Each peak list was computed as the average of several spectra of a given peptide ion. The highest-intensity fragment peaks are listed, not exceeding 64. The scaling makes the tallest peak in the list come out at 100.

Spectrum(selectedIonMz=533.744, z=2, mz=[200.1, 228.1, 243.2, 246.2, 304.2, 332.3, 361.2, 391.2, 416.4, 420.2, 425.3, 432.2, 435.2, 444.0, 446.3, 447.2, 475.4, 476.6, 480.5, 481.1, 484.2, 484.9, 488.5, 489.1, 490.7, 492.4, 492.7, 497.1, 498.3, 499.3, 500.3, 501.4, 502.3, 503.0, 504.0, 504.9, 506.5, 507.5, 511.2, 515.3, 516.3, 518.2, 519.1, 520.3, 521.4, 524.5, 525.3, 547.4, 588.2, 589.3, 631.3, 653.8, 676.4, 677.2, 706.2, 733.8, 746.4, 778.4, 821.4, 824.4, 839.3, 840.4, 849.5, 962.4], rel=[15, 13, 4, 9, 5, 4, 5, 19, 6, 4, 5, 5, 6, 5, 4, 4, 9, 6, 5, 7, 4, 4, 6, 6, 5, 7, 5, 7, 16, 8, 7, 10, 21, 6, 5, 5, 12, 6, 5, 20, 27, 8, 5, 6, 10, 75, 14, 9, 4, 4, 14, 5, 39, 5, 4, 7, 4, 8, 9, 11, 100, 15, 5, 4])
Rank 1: NLYEDADAR - 99%
Molecular formula: C44H67N13O18
Calculated monoisotopic mass: 1065.4727 Da
Explained intensity: 50%
Taxon: Schizosaccharomyces pombe
Residues the ladder does not order: N1-L2, A8-R9
Fragment matches: y2 246.2; y3 361.2; y4 432.2; y5 547.4; y6 676.4; y7 839.3; b2 228.1; b3 391.2; b4 520.3; b6 706.2; b7 821.4; b4-H2O 502.3; a2 200.1; precursor-H2O++ 524.5; y7 iso1 840.4

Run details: The sample was sourced from Schizosaccharomyces pombe. Frag. method: CID. Expect fragment mass errors of up to 0.5 m/z.